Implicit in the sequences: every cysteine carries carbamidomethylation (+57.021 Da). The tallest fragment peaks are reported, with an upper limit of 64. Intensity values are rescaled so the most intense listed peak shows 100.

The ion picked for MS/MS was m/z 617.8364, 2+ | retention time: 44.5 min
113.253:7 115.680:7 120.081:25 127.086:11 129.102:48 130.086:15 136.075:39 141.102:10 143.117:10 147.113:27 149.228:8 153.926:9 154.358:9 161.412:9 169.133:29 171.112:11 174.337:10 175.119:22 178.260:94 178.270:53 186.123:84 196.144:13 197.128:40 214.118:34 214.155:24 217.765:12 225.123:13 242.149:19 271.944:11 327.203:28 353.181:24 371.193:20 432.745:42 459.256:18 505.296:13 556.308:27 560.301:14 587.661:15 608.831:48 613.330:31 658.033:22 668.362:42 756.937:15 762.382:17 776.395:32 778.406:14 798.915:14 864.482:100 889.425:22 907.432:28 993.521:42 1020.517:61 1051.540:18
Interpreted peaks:
| m/z | ion |
|---|---|
| 147.11 | y1 |
| 505.30 | y5 |
| 668.36 | y6 |
| 864.48 | y8 |
| 432.75 | y8(2+) |
| 993.52 | y9 |
| 242.15 | b2 |
| 371.19 | b3 |
| 129.10 | y1-H2O |
| 130.09 | y1-NH3 |
| 225.12 | b2-NH3 |
| 353.18 | b3-H2O |
| 214.16 | a2 |
| 608.83 | precursor-H2O(2+) |
| 136.08 | immonium Y |
Likeliest peptide: QLEPVYSSLAK
Est. probability: 99%
Mods: none | Monoisotopic mass: 1233.6605 Da | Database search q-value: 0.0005 | Measured neutral mass: 1233.658 Da

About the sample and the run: Conditions of this sample: organism: Papio (baboon). The digesting enzyme was trypsin. Spectra were acquired by HCD fragmentation; the instrument was Orbitrap Fusion Lumos.